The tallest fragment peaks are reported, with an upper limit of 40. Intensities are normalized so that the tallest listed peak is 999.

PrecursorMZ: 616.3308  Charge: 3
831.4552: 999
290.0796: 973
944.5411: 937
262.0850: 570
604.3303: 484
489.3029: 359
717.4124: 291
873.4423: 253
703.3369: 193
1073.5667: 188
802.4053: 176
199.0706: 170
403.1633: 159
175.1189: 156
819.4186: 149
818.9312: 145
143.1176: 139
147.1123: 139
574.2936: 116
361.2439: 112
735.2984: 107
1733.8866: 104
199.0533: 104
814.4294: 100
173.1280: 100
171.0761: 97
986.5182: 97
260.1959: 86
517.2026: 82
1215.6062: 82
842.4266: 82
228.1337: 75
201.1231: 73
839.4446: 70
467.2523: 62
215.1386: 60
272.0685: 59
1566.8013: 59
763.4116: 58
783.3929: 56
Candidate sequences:
1. LPAGLQH[+57.0215]SLAVEAEAQR, 65%
2. other, 35%
Ions assigned: 175.1189 (y1) | 574.2936 (y5) | 703.3369 (y6) | 802.4053 (y7) | 818.9312 (y15^2+) | 873.4423 (y8) | 986.5182 (y9) | 1073.5667 (y10) | 1733.8866 (y16)

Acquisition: Sample organism: Homo sapiens. For digestion, trypsin was used. The data come from Q Exactive.